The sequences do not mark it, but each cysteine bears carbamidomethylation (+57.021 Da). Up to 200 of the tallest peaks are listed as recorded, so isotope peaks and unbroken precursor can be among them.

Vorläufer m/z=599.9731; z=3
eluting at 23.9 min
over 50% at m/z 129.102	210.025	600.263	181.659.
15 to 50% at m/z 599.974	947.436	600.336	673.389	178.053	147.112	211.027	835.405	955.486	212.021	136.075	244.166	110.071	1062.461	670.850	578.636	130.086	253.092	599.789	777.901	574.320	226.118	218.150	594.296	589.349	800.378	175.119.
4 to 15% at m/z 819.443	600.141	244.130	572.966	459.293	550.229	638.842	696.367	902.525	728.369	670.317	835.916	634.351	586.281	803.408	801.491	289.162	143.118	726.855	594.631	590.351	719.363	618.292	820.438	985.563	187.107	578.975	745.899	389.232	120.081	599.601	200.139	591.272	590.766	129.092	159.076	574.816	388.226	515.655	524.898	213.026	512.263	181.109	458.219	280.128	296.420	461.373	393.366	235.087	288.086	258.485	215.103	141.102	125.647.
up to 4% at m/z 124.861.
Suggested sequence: KDVDGAYM(+15.99)TKVDLQAK [99%]
Modifications: oxidation on M8
Molecular formula: C77H128N20O27S
Error: -0.2 ppm
Taxon: Homo sapiens
Observed mass: 1796.897 Da
Residues the ladder does not order: G5-A6, Y7-M8
Annotation:
129.102 y1-18
130.086 y1-17
136.075 immonium Y
147.112 y1
200.139 y2-18
218.150 y2
226.118 b2-18
244.130 b2
458.219 b4
459.293 y4
574.320 y5
586.281 b6
594.296 parent-17^3
594.631 parent-17^3 13C
599.974 parent^3
670.317 b12^2
670.850 y12^2
673.389 y6
696.367 y13-64^2
719.363 y13-18^2
726.855 b13^2
728.369 y13^2
745.899 y14-64^2
777.901 y14^2
801.491 y7
803.408 y15-64^2
835.405 y15^2
902.525 y8
985.563 y9-64

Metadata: The sample material stems from Mus musculus. Recorded for this sample: material: keratinocytes; genotype: Cre-inducible TurboID-MAP3K1 transgenic. Digestion of the proteins employed trypsin. The peptide ions were fragmented by HCD; the mass spectrometer was Orbitrap Eclipse.